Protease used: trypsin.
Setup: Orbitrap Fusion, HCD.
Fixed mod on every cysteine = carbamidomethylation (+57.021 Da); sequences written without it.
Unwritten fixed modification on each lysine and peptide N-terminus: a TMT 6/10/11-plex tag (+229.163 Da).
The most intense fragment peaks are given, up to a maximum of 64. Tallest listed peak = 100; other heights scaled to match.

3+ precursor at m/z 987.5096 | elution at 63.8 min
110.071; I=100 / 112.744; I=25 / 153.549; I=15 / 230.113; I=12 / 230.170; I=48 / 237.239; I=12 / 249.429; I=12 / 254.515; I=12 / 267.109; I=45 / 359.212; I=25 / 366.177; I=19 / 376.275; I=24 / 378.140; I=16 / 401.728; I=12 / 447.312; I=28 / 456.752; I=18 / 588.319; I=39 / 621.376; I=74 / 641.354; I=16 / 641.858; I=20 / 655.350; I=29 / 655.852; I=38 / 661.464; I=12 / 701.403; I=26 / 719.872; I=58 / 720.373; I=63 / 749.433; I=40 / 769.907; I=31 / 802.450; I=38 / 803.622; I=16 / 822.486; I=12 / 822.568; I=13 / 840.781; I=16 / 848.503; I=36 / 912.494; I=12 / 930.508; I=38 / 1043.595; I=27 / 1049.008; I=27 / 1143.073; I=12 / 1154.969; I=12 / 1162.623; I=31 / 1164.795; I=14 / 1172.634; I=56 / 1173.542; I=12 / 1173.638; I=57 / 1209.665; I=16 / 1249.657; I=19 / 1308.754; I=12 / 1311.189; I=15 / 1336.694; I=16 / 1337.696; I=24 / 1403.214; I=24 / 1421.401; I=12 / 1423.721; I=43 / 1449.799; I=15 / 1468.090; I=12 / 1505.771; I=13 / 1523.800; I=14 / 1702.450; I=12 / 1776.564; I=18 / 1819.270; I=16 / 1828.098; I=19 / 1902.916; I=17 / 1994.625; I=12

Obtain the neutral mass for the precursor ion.
2959.507 Da, which is the difference m/z − 1.00728 multiplied by 3.

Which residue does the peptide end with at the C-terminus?
K (lysine).

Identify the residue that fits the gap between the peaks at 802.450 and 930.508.
The step is 128.058; glutamine (Q) has residue mass 128.059 and matches it.

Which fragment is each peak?
376.28: y1
447.31: y2
621.38: y4
749.43: y5
848.50: y6
1162.62: y9
1249.66: y10
1336.69: y11
1423.72: y12
359.21: b1
588.32: b3
701.40: b4
802.45: b5
930.51: b6
1043.60: b7
1172.63: b8
655.35: b9^2
719.87: b10^2
1505.77: y13-17
912.49: b6-18
230.11: int(TQ)
267.11: int(EH)
366.18: int(HEV)
110.07: imm H
230.17: tag ion
655.85: b9^2 iso1
720.37: b10^2 iso1
1173.64: b8 iso1
1337.70: y11 iso1

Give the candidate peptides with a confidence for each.
1) ETQITQIEHEVSSSGQEVQSSAK [99%]

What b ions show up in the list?
b1, b3, b4, b5, b6, b7, b8, b9 and b10.

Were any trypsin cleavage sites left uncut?
None present.